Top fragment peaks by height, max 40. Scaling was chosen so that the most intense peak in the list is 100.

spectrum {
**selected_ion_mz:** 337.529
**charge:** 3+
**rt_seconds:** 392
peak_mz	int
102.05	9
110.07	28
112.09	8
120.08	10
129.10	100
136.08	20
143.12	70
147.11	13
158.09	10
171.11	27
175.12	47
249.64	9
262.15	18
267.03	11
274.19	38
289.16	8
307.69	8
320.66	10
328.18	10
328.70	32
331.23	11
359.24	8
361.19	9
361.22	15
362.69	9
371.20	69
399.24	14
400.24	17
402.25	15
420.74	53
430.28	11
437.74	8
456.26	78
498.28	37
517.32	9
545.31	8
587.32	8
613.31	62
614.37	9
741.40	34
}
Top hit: VAVKDHVSR (99%)
Modifications: none; Formula: C43H75N15O13; Intensity explained: 59%; Observed mass: 1009.565 Da
Ion assignments: {"y8^2": 456.26, "a2": 143.12, "y6^2": 371.20, "y5": 613.31, "y7^2": 420.74, "y1": 175.12, "y4": 498.28, "y6": 741.40, "imm(H)": 110.07, "b2": 171.11, "y2": 262.15, "y3": 361.22, "y1-NH3": 158.09, "y6-NH3^2": 362.69, "y4^2": 249.64, "imm(R-NH3)": 112.09}

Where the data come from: The sample was digested using trypsin. Instrument used: Orbitrap Exploris 480. Fragmentation used: HCD.